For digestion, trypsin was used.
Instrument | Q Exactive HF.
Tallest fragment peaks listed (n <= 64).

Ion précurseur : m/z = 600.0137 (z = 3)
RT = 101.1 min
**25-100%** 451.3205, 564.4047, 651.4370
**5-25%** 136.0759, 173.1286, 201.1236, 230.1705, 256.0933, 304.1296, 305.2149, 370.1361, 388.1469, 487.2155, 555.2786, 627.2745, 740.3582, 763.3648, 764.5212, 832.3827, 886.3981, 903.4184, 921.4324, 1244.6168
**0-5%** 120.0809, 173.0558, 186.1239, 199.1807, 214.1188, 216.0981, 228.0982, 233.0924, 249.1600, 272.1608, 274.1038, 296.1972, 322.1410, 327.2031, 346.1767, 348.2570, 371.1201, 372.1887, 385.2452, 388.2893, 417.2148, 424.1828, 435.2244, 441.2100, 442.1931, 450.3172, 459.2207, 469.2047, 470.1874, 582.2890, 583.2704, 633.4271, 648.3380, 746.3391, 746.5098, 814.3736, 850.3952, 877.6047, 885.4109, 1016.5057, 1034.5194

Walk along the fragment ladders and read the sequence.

Precursor: m/z 600.0137; charge: 3+; neutral mass: 1797.019 Da.

Starting from water plus a proton (19.018), the y series reads from the C-terminus:
y1 451.3205: +432.3027 = K(+304.21)
y2 564.4047: +113.0842 = L/I
y3 651.4370: +87.0323 = S
y4 764.5212: +113.0842 = L/I
y5 877.6047: +113.0835 = L/I
End of the y ladder to MH+: 920.42 = an unresolved gap

b series, N-terminal end first, starting from the mass of a proton (1.007):
b2 173.0558: +172.0485 = tentatively D + G, order unknown
b3 274.1038: +101.0480 = T
b4 388.1469: +114.0431 = N
b5 487.2155: +99.0686 = V
b7 763.3648: +276.1493 = tentatively L/I + Y, order unknown
b8 850.3952: +87.0304 = S
b9 921.4324: +71.0372 = A
b10 1034.5194: +113.0870 = L/I

These singly charged ions give only part of the sequence: [172.0485 Da]TNV[276.1493 Da]SALLSLK[TMTpro]. Read L as L or I.

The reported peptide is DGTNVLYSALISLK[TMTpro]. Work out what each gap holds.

172.0485 = DG (calculated 172.048)
276.1493 = LY (calculated 276.147)
The peptide's calculated mass is 1797.021 Da.

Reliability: confident, 99%
Annotated peaks: 451.3205 y1 | 651.4370 y3 | 564.4047 y2 | 173.1286 IS-CO internal | 764.5212 y4 | 487.2155 b5 | 903.4184 b9-H2O | 136.0759 imm Y | 921.4324 b9 | 370.1361 b4-H2O | 832.3827 b8-H2O | 201.1236 IS internal | 304.1296 YSA-H2O internal | 305.2149 cleaved tag | 256.0933 b3-H2O | 388.1469 b4 | 763.3648 b7 | 272.1608 SAL internal | 470.1874 b5-NH3 | 633.4271 y3-H2O | 1016.5057 b10-H2O | 435.2244 LYSA internal | 583.2704 b6-NH3 | 274.1038 b3 | 469.2047 b5-H2O | 372.1887 GTNV internal | 459.2207 a5 | 582.2890 b6-H2O | 850.3952 b8 | 173.0558 b2 | 877.6047 y5 | 746.3391 b7-NH3 | 214.1188 NV internal | 186.1239 NV-CO internal | 322.1410 YSA internal | 1034.5194 b10 | 216.0981 TN internal | 327.2031 NVL internal | 371.1201 b4-NH3 | 385.2452 SALI internal | 746.5098 y4-H2O